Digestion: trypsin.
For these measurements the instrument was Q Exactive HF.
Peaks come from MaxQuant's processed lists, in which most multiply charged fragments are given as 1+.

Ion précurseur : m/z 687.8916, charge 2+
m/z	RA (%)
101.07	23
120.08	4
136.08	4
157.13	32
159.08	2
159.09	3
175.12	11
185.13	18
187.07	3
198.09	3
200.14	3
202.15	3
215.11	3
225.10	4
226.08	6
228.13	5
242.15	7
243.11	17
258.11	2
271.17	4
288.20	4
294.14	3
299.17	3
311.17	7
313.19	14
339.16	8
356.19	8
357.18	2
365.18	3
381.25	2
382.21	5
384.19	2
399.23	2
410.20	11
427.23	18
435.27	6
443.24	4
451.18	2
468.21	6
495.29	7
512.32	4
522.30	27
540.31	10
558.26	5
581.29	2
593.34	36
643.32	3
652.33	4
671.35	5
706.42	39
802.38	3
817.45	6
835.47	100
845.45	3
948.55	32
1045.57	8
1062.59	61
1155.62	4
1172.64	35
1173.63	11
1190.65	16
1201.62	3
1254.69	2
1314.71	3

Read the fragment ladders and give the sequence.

A neutral mass of 1373.769 Da follows from the precursor at m/z 687.8916 with charge 2+.

y ions read from the C-terminal end; the starting point is water plus a proton (19.018):
y1 175.12: +156.10 = R
y2 288.20: +113.08 = L/I
y3 435.27: +147.07 = F
y4 522.30: +87.03 = S
y5 593.34: +71.04 = A
y6 706.42: +113.08 = L/I
y7 835.47: +129.05 = E
y8 948.55: +113.08 = L/I
y9 1062.59: +114.04 = N
y10 1190.65: +128.06 = Q
The last y ion falls 184.13 short of MH+, which corresponds to a gap (could be A + L/I, in either order)

b ions: N-terminus first, starting mass one proton (1.007):
b2 185.13: +184.12 = a gap (could be A + L/I, in either order)
b3 313.19: +128.06 = Q
b4 427.23: +114.04 = N
b5 540.31: +113.08 = L/I

These singly charged ions give only part of the sequence: (184.12 Da)QNLELASFLR. I and L are not distinguished.

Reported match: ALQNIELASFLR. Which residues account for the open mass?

Gap 184.12 -> AL (184.121)
Peptide mass: 1373.767 Da (calculated).

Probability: 0.99
Identified fragments: 835.47: y7, 1062.59: y9, 706.42: y6, 593.34: y5, 1172.64: y10-H2O, 948.55: y8, 157.13: a2, 522.30: y4, 101.07: imm(Q), 427.23: b4, 185.13: b2, 243.11: internal-QN, 1190.65: y10, 313.19: b3, 1173.63: y10-NH3, 410.20: b4-NH3, 175.12: y1, 540.31: b5, 356.19: internal-LQN, 339.16: internal-NIE-H2O, 1045.57: y9-NH3, 242.15: internal-LQ, 817.45: y7-H2O, 435.27: y3, 228.13: internal-NI, 512.32: a5, 120.08: imm(F), 288.20: y2, 271.17: y2-NH3, 652.33: b6-NH3, 200.14: internal-NI-CO, 215.11: internal-QN-CO, 399.23: a4, 357.18: internal-NIE, 159.08: internal-AS